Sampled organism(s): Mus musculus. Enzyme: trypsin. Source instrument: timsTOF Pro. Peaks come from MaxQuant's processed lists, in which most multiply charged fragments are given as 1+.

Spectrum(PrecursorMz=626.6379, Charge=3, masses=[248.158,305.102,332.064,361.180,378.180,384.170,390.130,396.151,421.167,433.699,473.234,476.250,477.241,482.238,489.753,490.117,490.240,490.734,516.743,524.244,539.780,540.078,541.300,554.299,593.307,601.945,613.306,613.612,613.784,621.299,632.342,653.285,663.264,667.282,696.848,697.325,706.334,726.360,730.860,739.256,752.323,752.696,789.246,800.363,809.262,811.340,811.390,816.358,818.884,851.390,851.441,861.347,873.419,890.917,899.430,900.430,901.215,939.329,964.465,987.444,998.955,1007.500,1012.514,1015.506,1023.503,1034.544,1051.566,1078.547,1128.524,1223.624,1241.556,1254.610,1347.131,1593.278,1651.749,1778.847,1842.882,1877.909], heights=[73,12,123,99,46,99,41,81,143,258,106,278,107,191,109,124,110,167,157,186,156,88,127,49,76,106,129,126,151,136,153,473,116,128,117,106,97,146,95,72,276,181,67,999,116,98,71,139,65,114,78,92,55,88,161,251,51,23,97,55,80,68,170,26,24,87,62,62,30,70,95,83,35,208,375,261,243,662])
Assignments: y3 +DAR = 361.180, y4 +Y = 524.244, y5 +E = 653.285, y6 +F = 800.363, y7 +V = 899.430, y8 +L = 1012.514, y14 = 1778.847, b7++ = 433.699, b8++ +L = 490.240, b9 +V = 1078.547, b9++ = 539.780, b10++ +F = 613.306, internal-EEH = 396.151
Sequence: VKEEEHNLVFEYDAR 99%
Formula: C83H124N22O28 | Mass error: -2.0 ppm | Intensity explained: 29% | Bond coverage: 7 of 14 | Neutral mass: 1876.892 Da